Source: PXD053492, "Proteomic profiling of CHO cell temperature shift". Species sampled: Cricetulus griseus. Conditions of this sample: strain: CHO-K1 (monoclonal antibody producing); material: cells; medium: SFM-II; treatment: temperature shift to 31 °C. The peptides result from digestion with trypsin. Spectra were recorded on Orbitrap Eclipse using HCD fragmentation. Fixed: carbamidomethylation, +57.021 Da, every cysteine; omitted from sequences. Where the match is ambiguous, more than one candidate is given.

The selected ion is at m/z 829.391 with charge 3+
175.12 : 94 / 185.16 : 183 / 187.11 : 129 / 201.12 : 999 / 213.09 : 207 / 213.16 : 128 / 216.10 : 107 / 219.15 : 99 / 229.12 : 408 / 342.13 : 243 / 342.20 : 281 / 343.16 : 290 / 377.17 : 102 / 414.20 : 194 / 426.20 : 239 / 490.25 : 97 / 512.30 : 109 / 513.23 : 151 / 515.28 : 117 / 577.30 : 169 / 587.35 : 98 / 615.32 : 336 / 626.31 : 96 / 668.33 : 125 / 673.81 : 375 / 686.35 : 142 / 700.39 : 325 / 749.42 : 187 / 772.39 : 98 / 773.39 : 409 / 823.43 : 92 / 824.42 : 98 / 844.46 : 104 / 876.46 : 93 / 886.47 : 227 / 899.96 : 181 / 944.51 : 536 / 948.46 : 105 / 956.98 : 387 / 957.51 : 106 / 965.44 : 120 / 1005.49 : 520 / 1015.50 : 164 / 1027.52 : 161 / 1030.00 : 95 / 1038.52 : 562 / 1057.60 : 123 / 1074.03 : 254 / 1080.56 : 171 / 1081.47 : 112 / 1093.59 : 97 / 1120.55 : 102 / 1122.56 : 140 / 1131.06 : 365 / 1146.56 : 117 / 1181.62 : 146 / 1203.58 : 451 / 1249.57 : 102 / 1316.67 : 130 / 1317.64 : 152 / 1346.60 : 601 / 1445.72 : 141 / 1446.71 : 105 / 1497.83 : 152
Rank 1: SVSQISPAAADLPDEPDFDEAALK 0.90
PTMs: none; Formula: C108H168N26O41; Calculated monoisotopic mass: 2485.1860 Da; Backbone bonds with an ion: 6 of 23; Observed mass: 2485.151 Da; Order not fixed by the main ion series: S1-V2, S3-I5, S6-D11, D14-E15, P16-K24
Peak annotations: y12 1346.60, y9 1005.49, y12++ 673.81, b11 1027.52, b12-H2O 1122.56, b2 187.11, b5 515.28, y11 1249.57, b9-NH3 824.42, b9-H2O 823.43